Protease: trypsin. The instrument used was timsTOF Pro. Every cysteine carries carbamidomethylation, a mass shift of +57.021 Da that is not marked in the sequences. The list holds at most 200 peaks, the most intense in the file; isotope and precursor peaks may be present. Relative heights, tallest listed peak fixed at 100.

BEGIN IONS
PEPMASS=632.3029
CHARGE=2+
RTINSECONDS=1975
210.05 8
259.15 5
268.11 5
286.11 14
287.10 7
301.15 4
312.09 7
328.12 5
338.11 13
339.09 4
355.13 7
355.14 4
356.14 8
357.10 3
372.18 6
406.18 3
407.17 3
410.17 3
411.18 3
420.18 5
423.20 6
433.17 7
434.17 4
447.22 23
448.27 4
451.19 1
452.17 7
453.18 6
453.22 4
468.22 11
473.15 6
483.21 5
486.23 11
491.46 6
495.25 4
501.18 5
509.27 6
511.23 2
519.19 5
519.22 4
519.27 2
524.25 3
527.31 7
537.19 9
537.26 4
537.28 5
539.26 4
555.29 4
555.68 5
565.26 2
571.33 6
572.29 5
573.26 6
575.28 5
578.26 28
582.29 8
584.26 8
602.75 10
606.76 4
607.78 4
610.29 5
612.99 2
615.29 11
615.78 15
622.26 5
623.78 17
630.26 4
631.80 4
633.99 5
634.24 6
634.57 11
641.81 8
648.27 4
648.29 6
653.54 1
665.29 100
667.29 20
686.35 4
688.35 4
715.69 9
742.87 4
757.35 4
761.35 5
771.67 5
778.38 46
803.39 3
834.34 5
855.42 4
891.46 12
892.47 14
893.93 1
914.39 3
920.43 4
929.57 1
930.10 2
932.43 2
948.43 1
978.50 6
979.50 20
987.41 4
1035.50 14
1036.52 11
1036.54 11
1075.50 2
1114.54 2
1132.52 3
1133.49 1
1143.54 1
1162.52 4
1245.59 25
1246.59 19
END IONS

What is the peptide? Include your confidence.
  NNGSLISMENGK [near certain, 99%]

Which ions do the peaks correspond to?
447.22 → y4
578.26 → y5
665.29 → y6
778.38 → y7
891.46 → y8
978.50 → y9
1035.50 → y10
575.28 → y11^2+
286.11 → b3
486.23 → b5
686.35 → b7
301.15 → y3-17
648.27 → y6-17
761.35 → y7-17
1132.52 → y11-17
268.11 → b3-18
355.13 → b4-18
468.22 → b5-18
582.29 → b6-17
623.78 → precursor-17^2+
892.47 → y8 iso1

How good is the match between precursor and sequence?
The computed m/z is 632.3035; the error is therefore -1.0 ppm.